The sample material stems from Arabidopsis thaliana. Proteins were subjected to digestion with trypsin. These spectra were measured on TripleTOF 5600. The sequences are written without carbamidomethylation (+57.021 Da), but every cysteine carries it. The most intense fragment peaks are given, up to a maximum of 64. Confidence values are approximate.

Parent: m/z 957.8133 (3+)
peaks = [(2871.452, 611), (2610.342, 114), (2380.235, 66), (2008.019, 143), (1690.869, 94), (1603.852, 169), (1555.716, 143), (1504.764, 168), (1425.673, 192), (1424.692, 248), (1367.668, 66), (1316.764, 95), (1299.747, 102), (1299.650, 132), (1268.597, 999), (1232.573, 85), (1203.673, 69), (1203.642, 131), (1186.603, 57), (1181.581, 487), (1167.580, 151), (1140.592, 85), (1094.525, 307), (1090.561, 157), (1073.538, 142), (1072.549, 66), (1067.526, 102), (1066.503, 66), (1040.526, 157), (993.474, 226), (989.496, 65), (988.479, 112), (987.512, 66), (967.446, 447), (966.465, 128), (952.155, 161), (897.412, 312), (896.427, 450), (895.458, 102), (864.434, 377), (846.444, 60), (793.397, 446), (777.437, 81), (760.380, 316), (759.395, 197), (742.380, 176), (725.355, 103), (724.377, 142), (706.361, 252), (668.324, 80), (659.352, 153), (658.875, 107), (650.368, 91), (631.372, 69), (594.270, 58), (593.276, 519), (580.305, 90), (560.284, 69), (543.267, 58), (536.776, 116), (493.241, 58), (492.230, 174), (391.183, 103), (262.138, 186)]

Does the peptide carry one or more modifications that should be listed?
No, nothing to report.

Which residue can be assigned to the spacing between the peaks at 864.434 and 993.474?
Spacing 129.040 -> glutamate (E), residue mass 129.043.

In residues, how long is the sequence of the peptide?
27 residues.

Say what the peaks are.
  262.138 y2
  391.183 y3
  492.230 y4
  593.276 y5
  706.361 y6
  793.397 y7
  864.434 y8
  993.474 y9
  1094.525 y10
  1268.597 y12
  1367.668 y13
  1424.692 y14
  1555.716 y15
  777.437 b7
  1090.561 b10
  1203.642 b11
  658.875 b12++
  724.377 b13++
  1504.764 b14
  1603.852 b15
  1690.869 b16
  2008.019 b19
  2380.235 b23
  2610.342 b25
  560.284 b5-NH3
  659.352 b6-NH3
  1072.549 b10-H2O
  1073.538 b10-NH3
  536.776 b10-H2O++
  1186.603 b11-NH3
  1181.581 b23-H2O++
  952.155 parent-NH3+++
  2871.452 parent

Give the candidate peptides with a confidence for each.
{"QPTHLVTPSEILMGVSSTEASITTEDK": "very high"}

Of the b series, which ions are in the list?
b7, b10, b11, b12, b13, b14, b15, b16, b19, b23 and b25.